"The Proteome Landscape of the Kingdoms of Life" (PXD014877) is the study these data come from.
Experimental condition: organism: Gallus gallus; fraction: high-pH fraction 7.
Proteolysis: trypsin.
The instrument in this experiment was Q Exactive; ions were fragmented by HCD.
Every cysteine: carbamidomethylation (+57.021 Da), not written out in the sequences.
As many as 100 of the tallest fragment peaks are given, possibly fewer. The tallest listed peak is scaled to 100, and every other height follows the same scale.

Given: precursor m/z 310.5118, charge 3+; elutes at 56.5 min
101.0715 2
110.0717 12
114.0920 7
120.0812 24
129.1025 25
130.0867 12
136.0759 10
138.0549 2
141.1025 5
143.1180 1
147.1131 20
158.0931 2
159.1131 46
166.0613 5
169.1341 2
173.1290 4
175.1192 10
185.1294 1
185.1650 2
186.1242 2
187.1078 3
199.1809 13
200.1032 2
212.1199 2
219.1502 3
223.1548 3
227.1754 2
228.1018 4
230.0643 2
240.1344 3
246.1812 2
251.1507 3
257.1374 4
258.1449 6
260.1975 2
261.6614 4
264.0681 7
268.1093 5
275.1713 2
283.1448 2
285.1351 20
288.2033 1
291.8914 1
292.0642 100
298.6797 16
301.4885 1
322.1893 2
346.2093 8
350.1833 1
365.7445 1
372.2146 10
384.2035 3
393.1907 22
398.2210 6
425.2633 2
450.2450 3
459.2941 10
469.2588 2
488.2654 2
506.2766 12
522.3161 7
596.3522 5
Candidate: SVFHIAQK, probability 0.99
Modified residues: none; Backbone bonds with an ion: 6 of 7; Measured neutral mass: 928.514 Da
Fragment ions: 101.0715 (imm. Q); 110.0717 (imm. H); 120.0812 (imm. F); 129.1025 (y1-H2O); 130.0867 (y1-NH3); 147.1131 (y1); 159.1131 (a2); 187.1078 (b2); 258.1449 (y2-NH3); 275.1713 (y2); 298.6797 (y5²⁺); 322.1893 (int HIA); 346.2093 (y3); 372.2146 (y6²⁺); 384.2035 (int VFH); 398.2210 (int FHI); 450.2450 (int HIAQ); 459.2941 (y4); 469.2588 (int FHIA); 596.3522 (y5)